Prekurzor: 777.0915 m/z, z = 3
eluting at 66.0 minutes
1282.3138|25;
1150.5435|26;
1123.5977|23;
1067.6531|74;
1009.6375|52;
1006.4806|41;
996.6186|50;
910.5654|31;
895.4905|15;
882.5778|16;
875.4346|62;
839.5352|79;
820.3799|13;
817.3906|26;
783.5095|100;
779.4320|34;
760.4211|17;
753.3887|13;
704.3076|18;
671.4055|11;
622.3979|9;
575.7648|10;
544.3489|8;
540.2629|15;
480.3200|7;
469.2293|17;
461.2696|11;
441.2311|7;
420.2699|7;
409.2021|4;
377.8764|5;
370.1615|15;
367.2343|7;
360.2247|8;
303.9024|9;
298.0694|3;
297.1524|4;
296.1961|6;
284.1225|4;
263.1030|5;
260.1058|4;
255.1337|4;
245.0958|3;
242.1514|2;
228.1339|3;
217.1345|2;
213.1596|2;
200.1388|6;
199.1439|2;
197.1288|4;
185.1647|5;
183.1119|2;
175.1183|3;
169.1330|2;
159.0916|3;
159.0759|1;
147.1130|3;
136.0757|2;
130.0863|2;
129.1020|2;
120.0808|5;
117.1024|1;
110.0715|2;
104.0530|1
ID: VC[+57.0215]PM[+15.9949]SLLFDAAVVAPVVAIAAAK (fairly high)
Mods: carbamidomethylation on C2 and oxidation on M4 | Mass error: -2.5 ppm | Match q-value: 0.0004 | Source protein: Nitroreductase domain-containing protein (PPAR00522_LOCUS21423, A0A7S0VSV4) | Location: 2-24 | Observed mass: 2328.253 Da
Fragment annotation:
1282.3138|25 unassigned;
1150.5435|26 b10;
1123.5977|23 unassigned;
1067.6531|74 unassigned;
1009.6375|52 y11;
1006.4806|41 unassigned;
996.6186|50 unassigned;
910.5654|31 y10;
895.4905|15 unassigned;
882.5778|16 unassigned;
875.4346|62 unassigned;
839.5352|79 y9;
820.3799|13 unassigned;
817.3906|26 b7;
783.5095|100 unassigned;
779.4320|34 unassigned;
760.4211|17 unassigned;
753.3887|13 unassigned;
704.3076|18 b6;
671.4055|11 unassigned;
622.3979|9 unassigned;
575.7648|10 unassigned;
544.3489|8 y6;
540.2629|15 unassigned;
480.3200|7 int PVVAI;
469.2293|17 unassigned;
461.2696|11 unassigned;
441.2311|7 unassigned;
420.2699|7 y9^2+;
409.2021|4 unassigned;
377.8764|5 unassigned;
370.1615|15 unassigned;
367.2343|7 int VVAP;
360.2247|8 y4;
303.9024|9 unassigned;
298.0694|3 unassigned;
297.1524|4 unassigned;
296.1961|6 int PVV;
284.1225|4 unassigned;
263.1030|5 unassigned;
260.1058|4 b2;
255.1337|4 unassigned;
245.0958|3 unassigned;
242.1514|2 int AAV;
228.1339|3 unassigned;
217.1345|2 unassigned;
213.1596|2 unassigned;
200.1388|6 y2-18;
199.1439|2 unassigned;
197.1288|4 unassigned;
185.1647|5 unassigned;
183.1119|2 unassigned;
175.1183|3 unassigned;
169.1330|2 unassigned;
159.0916|3 unassigned;
159.0759|1 unassigned;
147.1130|3 y1;
136.0757|2 unassigned;
130.0863|2 y1-17;
129.1020|2 y1-18;
120.0808|5 imm F;
117.1024|1 unassigned;
110.0715|2 unassigned;
104.0530|1 imm M

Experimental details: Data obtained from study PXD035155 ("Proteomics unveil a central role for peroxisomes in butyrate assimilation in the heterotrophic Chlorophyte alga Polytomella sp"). The biological source of the sample is Polytomella sp. SAG 198.80. Experimental condition: strain: SAG 198.80; material: cells; medium: HAP medium with acetate (1 gC/L); time: exponential growth phase. Proteolysis: trypsin. The experiment used Q Exactive HF as its mass spectrometer.